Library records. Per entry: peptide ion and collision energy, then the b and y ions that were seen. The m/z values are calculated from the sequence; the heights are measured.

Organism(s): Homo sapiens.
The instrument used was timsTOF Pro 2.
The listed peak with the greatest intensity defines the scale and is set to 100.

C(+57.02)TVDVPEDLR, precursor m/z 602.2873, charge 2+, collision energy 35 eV
288.203 100 y2
403.230 50 y3
476.181 49 b4
532.273 48 y4
575.249 46 b5
629.325 91 y5
728.394 33 y6
843.421 70 y7
942.489 53 y8
1043.537 9 y9

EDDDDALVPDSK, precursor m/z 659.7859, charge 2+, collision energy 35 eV
349.172 53 y3
446.225 100 y4
475.131 26 b4
545.293 55 y5
590.158 59 b5
658.377 61 y6
729.414 16 y7
774.279 47 b7
844.441 42 y8
959.468 56 y9
1074.495 8 y10
1189.522 25 y11

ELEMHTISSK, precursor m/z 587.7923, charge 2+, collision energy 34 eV
234.145 80 y2
243.134 83 b2
321.177 95 y3
372.177 72 b3
535.309 72 y5
640.276 88 b5
672.367 100 y6
741.324 45 b6
803.408 31 y7
932.451 28 y8

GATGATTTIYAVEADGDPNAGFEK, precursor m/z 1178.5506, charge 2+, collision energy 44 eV
276.155 72 y2
358.172 83 b5
459.220 71 b6
560.267 96 b7
762.378 93 y7
774.399 68 b9
934.427 75 y9
937.463 100 b10
1008.500 68 b11
1049.453 62 y10
1107.568 62 b12
1236.611 67 b13
1249.533 72 y12
1307.648 59 b14
1348.602 17 y13
1419.639 94 y14

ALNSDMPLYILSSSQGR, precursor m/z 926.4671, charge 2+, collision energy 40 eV
232.140 58 y2
299.171 37 b3
386.203 31 b4
447.231 44 y4
501.230 42 b5
534.263 48 y5
621.295 100 y6
632.271 62 b6
729.324 39 b7
734.379 45 y7
842.408 36 b8
847.463 50 y8
1005.471 26 b9
1010.527 42 y9
1118.555 50 b10
1123.611 29 y10
1220.663 39 y11
1231.639 42 b11
1351.704 7 y12
1553.763 36 y14

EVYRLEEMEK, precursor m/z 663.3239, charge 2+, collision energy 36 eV
536.238 79 y4
661.367 55 b5
665.281 100 y5
778.365 55 y6
790.409 49 b6
919.452 57 b7
1050.492 43 b8
1097.530 10 y8
1179.535 27 b9

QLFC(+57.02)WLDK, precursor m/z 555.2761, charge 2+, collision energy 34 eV
262.140 100 y2
375.224 54 y3
561.303 42 y4
721.334 66 y5
735.328 44 b5
868.402 34 y6
981.486 30 y7

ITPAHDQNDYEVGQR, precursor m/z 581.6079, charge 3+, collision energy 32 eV
303.178 29 y2
360.199 60 y3
383.229 17 b4
439.212 17 b8^2+
459.267 61 y4
520.288 16 b5
588.310 54 y5
635.315 23 b6
680.797 100 y11^2+
716.316 22 y12^2+
751.373 81 y6
763.373 10 b7
764.842 79 y13^2+
815.366 39 y14^2+
866.400 11 y7
980.443 13 y8
992.443 13 b9
1108.502 19 y9
1155.506 3 b10
1223.529 87 y10
1284.549 15 b11
1360.588 13 y11
1431.625 13 y12

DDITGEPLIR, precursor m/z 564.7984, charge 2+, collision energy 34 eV
231.061 27 b2
288.203 47 y2
344.145 30 b3
401.287 25 y3
445.193 39 b4
498.340 42 y4
627.382 91 y5
631.257 31 b6
684.404 100 y6
785.452 93 y7
841.394 28 b8
898.536 31 y8
1013.563 27 y9

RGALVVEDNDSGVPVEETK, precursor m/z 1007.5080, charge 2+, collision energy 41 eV
506.246 100 y4
702.367 13 y6
840.457 33 b8
1069.527 66 b10
1174.559 33 y11

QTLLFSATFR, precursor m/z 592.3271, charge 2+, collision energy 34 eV
230.114 35 b2
343.198 53 b3
423.235 81 y3
494.272 71 y4
581.304 97 y5
728.373 100 y6
841.457 54 y7
954.541 24 y8
1055.588 39 y9

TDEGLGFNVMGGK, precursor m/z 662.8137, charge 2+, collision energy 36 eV
261.156 37 y3
392.196 67 y4
403.146 36 b4
491.265 42 y5
516.230 50 b5
573.251 43 b6
605.308 36 y6
752.376 88 y7
809.397 100 y8
834.363 26 b8
922.482 44 y9
979.503 44 y10
1108.546 17 y11

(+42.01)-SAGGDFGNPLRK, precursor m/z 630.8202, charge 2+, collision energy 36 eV
201.087 97 b2
258.108 65 b3
315.130 39 b4
416.298 81 y3
430.157 100 b5
513.351 79 y4
627.394 32 y5
684.415 79 y6
831.484 90 y7
946.510 17 y8
1003.532 40 y9
1060.553 39 y10
1114.528 65 b11
1131.591 75 y11